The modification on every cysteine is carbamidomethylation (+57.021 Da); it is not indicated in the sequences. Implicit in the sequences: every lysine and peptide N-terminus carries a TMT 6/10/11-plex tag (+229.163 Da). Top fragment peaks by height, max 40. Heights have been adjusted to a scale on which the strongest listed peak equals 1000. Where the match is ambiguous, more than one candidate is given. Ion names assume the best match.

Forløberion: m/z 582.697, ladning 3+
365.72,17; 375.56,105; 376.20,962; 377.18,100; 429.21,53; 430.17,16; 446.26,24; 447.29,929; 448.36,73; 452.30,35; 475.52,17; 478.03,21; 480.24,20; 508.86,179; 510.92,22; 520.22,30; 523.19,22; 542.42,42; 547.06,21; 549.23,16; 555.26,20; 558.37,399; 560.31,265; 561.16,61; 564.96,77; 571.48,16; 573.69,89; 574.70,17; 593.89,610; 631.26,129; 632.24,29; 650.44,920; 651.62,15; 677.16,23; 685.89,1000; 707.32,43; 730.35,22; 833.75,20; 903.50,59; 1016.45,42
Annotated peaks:
| m/z | ion |
|---|---|
| 376.20 | y(1)+ +K |
| 447.29 | y(2)+ +A |
| 560.31 | y(3)+ +L |
| 631.26 | y(4)+ +A |
| 730.35 | y(5)+ +V |
| 520.22 | y(8)++ +PVL |
| 707.32 | b(4)+ |
| 903.50 | b(6)+ +PV |
| 452.30 | b(6)++ |
| 1016.45 | b(7)+ +L |
| 508.86 | b(7)++ |
| 558.37 | b(8)++ +V |
| 650.44 | b(10)++ +AL |
| 685.89 | b(11)++ +A |
| 429.21 | y(2)-H2O+ |
| 593.89 | y(9)++ or b(9)++ |
| 377.18 | y(1)+ M+1 |
| 430.17 | y(2)-H2O+ M+1 |
| 448.36 | y(2)+ M+1 |
| 561.16 | y(3)+ M+1 |
| 632.24 | y(4)+ M+1 |
Peptide: CIGFPVLVALAK - near certain, 99%
PTMs: only the fixed ones
Backbone bonds with an ion: 7 of 11
Precursor neutral mass: 1745.069 Da
Specificity: one end was not made by the enzyme

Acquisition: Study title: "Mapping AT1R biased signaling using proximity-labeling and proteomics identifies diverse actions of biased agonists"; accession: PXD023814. Species: Homo sapiens. Conditions of this sample: material: cells (streptavidin-enriched proximity-labeled proteins); genotype: doxycycline-inducible AT1R-APEX overexpression; extract: biotin-streptavidin enrichment; method: TMT multiplexed labeling, Orbitrap. The digest was prepared with trypsin. For these spectra the fragmentation method was CID. The fragment scans are low resolution (about ±0.5 m/z).